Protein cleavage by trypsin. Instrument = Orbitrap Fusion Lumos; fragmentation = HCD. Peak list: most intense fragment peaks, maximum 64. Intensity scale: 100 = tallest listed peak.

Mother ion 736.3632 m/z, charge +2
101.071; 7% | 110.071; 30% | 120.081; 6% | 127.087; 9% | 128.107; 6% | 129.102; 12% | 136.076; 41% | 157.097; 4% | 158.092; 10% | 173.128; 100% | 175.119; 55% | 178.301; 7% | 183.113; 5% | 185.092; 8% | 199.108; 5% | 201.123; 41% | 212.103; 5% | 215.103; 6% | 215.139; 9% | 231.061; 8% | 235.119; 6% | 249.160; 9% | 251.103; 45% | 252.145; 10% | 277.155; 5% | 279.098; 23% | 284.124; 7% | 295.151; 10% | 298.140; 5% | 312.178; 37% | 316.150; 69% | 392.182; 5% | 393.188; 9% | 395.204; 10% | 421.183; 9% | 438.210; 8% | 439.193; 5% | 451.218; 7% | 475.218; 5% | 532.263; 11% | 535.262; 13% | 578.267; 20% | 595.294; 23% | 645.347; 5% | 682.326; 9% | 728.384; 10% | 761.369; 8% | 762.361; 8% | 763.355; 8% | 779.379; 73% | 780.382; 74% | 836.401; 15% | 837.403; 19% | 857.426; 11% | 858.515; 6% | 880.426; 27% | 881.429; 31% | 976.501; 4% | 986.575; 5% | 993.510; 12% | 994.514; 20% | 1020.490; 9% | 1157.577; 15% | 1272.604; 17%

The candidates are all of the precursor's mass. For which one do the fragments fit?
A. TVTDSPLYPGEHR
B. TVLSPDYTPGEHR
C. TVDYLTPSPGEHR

Option: C; peptide: TVDYLTPSPGEHR. Matched b and y ions: 4 for A, 4 for B and 9 for C.

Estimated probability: 99%
Fragment ions: 173.128 -> a2, 780.382 -> y7 13C, 779.379 -> y7, 316.150 -> b3, 175.119 -> y1, 251.103 -> int(DY-28), 201.123 -> b2, 136.076 -> immonium Y, 312.178 -> y2, 110.071 -> immonium H, 880.426 -> y8, 279.098 -> int(DY), 595.294 -> y5, 578.267 -> y5-17, 993.510 -> y9, 295.151 -> y2-17, 158.092 -> y1-17, 682.326 -> y6, 421.183 -> int(PGEH), 215.139 -> int(LT), 249.160 -> int(YL-28), 185.092 -> int(PS), 761.369 -> y7-18, 284.124 -> int(PGE), 215.103 -> int(VD), 298.140 -> b3-18, 392.182 -> int(DYL), 277.155 -> int(YL), 183.113 -> b2-18, 199.108 -> int(TP), 157.097 -> int(PS-28)